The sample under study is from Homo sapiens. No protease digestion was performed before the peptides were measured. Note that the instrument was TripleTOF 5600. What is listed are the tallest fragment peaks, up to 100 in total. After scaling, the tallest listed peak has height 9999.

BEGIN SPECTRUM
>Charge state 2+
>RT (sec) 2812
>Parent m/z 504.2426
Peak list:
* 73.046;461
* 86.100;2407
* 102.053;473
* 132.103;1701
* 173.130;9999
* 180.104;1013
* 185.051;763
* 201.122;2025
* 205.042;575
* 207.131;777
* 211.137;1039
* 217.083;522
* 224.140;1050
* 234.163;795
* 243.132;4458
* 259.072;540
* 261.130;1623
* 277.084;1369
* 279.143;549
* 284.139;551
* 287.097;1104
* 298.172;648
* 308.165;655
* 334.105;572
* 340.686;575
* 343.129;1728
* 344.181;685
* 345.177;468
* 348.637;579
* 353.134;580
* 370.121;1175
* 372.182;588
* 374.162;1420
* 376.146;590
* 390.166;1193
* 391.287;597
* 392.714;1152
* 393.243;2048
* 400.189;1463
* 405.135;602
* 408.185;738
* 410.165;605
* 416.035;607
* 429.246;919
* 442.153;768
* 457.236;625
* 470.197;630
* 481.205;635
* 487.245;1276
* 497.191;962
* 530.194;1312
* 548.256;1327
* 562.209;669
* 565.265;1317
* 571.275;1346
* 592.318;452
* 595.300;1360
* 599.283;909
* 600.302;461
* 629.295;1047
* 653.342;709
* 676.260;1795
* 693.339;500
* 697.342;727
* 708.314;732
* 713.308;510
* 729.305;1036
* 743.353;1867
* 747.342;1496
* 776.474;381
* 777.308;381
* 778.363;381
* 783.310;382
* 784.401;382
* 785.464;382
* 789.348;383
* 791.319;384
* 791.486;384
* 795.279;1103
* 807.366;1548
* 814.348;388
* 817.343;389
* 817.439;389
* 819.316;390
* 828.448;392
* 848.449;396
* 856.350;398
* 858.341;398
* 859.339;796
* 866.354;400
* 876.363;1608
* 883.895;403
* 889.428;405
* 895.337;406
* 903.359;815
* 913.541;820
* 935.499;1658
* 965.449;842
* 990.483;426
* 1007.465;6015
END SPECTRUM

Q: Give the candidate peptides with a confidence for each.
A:
* SINGDLM[Oxidation]EL 0.85
* another sequence or form 0.15

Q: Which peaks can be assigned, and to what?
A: y1 = 132.103, y3 = 408.185, y7 = 807.366, b2 = 201.122, b4 = 372.182, b6 = 600.302, b7 = 747.342, b8 = 876.363, y2-H2O = 243.132, y3-CH4SO = 344.181, y3-H2O = 390.166, y7-H2O = 789.348, b5-NH3 = 470.197, b8-NH3 = 859.339, a2 = 173.130